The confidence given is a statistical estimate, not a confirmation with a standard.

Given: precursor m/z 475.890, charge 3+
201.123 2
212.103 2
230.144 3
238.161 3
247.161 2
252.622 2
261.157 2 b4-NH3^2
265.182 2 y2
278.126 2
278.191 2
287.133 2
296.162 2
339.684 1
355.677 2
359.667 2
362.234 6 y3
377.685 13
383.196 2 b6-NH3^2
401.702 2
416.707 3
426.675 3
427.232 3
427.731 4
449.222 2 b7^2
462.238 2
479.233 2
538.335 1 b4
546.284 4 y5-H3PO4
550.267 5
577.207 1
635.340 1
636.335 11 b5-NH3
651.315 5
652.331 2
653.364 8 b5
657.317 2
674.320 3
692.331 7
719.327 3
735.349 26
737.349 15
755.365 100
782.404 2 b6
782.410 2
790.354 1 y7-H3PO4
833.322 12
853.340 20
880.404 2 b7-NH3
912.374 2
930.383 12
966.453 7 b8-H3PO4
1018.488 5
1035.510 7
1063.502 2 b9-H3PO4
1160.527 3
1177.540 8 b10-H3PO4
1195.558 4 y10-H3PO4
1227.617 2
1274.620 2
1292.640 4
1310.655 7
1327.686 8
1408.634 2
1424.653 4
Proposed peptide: K(+4.03)R(+6.02)NEDEDS(+79.97)PNK(+4.03)
Match confidence: very high, 99%
Chemical formula: C46[13C]6H79[2H]8N18O26P | Calculated monoisotopic mass: 1424.6480 Da | Explained intensity: 17% | Organism: Homo sapiens

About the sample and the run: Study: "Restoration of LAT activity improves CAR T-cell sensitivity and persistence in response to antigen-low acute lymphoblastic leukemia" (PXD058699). Biological source: Homo sapiens. The peptides come from proteins digested with trypsin. The experiment used Q Exactive HF-X as its mass spectrometer. Fragment m/z values are singly charged equivalents where a charge could be assigned, and as recorded otherwise.